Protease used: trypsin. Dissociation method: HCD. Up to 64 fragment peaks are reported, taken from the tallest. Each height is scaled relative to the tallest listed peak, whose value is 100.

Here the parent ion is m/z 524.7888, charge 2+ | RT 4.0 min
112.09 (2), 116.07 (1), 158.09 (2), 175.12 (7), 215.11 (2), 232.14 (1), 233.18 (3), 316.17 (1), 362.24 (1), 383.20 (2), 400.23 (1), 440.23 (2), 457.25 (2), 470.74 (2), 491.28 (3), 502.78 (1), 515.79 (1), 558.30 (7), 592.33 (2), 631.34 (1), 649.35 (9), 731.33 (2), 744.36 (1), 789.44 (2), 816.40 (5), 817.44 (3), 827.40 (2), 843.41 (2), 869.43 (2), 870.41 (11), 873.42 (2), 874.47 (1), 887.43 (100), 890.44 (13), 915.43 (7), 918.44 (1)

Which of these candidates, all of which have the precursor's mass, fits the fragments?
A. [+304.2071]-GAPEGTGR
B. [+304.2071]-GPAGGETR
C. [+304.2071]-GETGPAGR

Result: C, [+304.2071]-GETGPAGR. Count the b and y ions that match: 5 for A, 3 for B and 11 for C.

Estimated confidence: 99%
Fragment matches: 112.09: immonium R-NH3 | 158.09: y1-NH3 | 175.12: y1 | 215.11: y2-NH3 | 232.14: y2 | 362.24: b1 | 383.20: y4-NH3 | 400.23: y4 | 440.23: y5-NH3 | 457.25: y5 | 491.28: b2 | 515.79: precursor-H2O++ | 558.30: y6 | 592.33: b3 | 631.34: b4-H2O | 649.35: b4 | 789.44: a6 | 817.44: b6 | 874.47: b7